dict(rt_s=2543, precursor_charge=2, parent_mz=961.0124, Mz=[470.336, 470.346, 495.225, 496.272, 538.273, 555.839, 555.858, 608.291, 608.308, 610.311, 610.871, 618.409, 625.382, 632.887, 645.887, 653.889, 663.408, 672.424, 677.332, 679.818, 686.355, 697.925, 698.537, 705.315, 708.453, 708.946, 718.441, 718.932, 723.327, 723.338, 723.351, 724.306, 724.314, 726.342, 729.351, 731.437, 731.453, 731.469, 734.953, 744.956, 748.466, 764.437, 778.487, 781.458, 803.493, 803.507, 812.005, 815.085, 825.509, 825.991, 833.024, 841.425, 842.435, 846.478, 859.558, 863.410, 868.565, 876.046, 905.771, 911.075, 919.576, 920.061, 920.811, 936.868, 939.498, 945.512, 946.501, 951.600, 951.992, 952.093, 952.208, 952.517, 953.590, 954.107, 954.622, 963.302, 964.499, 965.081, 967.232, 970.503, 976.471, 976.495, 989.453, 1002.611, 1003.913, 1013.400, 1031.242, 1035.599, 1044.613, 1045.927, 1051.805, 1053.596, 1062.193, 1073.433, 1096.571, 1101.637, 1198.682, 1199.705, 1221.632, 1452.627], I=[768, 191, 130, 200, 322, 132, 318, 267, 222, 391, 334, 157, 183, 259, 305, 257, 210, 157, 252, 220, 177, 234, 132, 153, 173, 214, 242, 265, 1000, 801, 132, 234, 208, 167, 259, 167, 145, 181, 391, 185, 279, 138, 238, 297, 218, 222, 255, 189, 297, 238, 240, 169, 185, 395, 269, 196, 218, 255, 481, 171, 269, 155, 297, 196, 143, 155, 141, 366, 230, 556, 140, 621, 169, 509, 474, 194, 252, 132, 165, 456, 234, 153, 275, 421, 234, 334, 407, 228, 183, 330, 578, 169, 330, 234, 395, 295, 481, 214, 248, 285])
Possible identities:
  HVEELDPGVVDNFPLLK	almost certain
PTMs: none | Formula: C88H137N21O27 | Explained intensity: 17% | Bonds covered: 9 of 16 | Species: Mus musculus | Order not fixed by the main ion series: H1-E4, N12-F13, P14-K17
Ions assigned: 470.336 y4+; 495.225 b4+; 538.273 b10++; 608.308 b5+; 705.315 b6-H2O+; 723.327 b6+; 726.342 b13++; 731.453 y6+; 846.478 y7+; 951.992 precursor-H2O++; 976.471 b9+; 1044.613 y9+; 1101.637 y10+; 1198.682 y11+

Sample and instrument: Source species: Mus musculus. Sample conditions: material: liver; extract: endogenous peptide extract. These are peptides measured without any protease digest. Instrument used: timsTOF HT.